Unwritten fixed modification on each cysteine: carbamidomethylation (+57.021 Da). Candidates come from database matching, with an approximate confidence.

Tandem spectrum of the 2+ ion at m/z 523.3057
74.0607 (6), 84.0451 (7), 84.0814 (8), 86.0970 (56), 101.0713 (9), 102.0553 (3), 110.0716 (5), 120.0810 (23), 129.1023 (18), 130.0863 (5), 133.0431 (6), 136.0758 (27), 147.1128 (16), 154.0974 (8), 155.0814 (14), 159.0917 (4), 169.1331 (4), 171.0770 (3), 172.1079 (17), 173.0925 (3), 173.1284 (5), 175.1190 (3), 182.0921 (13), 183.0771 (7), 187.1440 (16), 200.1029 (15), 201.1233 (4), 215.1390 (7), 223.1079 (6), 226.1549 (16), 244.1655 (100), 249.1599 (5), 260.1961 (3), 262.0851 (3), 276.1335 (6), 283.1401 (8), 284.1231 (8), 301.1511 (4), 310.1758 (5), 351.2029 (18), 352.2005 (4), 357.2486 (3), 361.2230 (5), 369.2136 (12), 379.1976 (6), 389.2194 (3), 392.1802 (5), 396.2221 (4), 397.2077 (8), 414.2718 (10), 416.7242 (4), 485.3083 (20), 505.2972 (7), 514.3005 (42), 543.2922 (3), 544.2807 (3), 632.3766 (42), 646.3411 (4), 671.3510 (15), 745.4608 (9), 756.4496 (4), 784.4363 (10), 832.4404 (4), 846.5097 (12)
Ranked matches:
- QATIFAGLPK	99%
Modified residues: none; Monoisotopic mass: 1044.5968 Da; Mass error: +0.1 ppm; Explained intensity: 77%; Bonds covered: 8 of 9; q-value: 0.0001; From protein: acetyl-CoA C-acetyltransferase (PSYICH_LOCUS9328, A0A9P0CYT3); Location: 88-97; Observed mass: 1044.597 Da
Annotation: [(74.06, "imm T"), (84.05, "imm Q-NH3"), (84.08, "imm K-NH3"), (86.10, "imm L/I"), (101.07, "a1"), (120.08, "imm F"), (129.10, "y1-H2O"), (130.09, "y1-NH3"), (147.11, "y1"), (155.08, "int. AT-H2O"), (172.11, "a2"), (173.09, "int. AT"), (182.09, "b2-H2O"), (183.08, "b2-NH3"), (187.14, "int. TI-CO"), (200.10, "b2"), (215.14, "int. TI"), (226.15, "y2-H2O"), (244.17, "y2"), (276.13, "int. FAG"), (283.14, "b3-H2O"), (284.12, "b3-NH3"), (301.15, "b3"), (357.25, "y3"), (389.22, "int. IFAG"), (396.22, "b4-H2O"), (397.21, "b4-NH3"), (414.27, "y4"), (485.31, "y5"), (514.30, "precursor-H2O^2+"), (543.29, "b5-H2O"), (544.28, "b5-NH3"), (632.38, "y6"), (671.35, "b7-H2O"), (745.46, "y7"), (784.44, "b8-H2O"), (846.51, "y8")]

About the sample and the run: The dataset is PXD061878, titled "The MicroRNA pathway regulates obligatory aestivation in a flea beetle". The sample under study is from Psylliodes chrysocephalus. Sample details: material: whole body, adult females (pool of 4). Peptides were generated by digestion with trypsin. Tandem mass spectra were obtained on Q Exactive by means of HCD fragmentation.